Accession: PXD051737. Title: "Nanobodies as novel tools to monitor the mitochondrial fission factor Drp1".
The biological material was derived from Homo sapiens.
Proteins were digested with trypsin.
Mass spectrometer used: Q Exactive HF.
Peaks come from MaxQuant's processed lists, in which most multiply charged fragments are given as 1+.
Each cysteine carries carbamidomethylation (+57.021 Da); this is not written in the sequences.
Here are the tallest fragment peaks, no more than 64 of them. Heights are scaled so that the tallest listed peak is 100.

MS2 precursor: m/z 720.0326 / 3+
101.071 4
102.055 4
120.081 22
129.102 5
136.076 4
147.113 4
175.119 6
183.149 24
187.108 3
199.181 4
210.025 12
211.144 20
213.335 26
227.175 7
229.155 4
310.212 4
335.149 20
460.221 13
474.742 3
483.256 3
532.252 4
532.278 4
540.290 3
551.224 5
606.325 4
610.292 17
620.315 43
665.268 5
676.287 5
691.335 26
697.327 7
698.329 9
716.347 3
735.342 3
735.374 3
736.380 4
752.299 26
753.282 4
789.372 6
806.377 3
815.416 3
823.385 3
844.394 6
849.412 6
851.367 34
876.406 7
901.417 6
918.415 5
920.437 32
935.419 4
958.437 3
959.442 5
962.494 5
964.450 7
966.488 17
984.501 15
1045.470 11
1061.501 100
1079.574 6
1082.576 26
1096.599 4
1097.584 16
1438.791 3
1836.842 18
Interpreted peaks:
y1	175.119
y2	335.149
y4	551.224
y5	665.268
y6	752.299
y7	851.367
y8	964.450
y9	1061.501
b9	984.501
b10	1097.584
b9-H2O	966.488
b10-H2O	1079.574
b10-H2O 2+	540.290
internal-PIV	310.212
imm(Q)	101.071
What it could be: {"TPDKLQQ(+0.98)ATLPIVSNTDCR": 0.50, "TPDKLQ(+0.98)QATLPIVSNTDCR": 0.45}
Protein's organism: Bos taurus
Precursor neutral mass: 2157.076 Da